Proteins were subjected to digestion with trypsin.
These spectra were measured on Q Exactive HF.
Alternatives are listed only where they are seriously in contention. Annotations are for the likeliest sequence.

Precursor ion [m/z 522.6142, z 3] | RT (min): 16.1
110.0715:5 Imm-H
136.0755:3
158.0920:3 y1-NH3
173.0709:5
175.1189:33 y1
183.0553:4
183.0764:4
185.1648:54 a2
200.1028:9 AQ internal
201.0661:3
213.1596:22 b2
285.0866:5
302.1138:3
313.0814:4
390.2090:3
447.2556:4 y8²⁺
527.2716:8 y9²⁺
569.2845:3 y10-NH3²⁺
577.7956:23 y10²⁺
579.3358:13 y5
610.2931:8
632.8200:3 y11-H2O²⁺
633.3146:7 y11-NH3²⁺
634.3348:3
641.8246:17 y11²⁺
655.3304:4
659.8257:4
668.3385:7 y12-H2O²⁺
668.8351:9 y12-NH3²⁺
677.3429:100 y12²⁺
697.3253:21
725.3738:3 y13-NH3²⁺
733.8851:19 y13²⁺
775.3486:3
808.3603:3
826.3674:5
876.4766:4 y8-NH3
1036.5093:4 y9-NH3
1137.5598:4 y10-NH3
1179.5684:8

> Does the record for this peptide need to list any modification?
Yes, modified as follows: carbamidomethylation on C6.

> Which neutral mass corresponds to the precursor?
Subtract 1.00728 from the m/z and multiply the result by 3: 1564.821 Da.

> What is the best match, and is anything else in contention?
VLAQTC[Carbamidomethyl]GTRPGLHR, 0.99

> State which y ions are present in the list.
y1, y5, y8, y9, y10, y11, y12 and y13.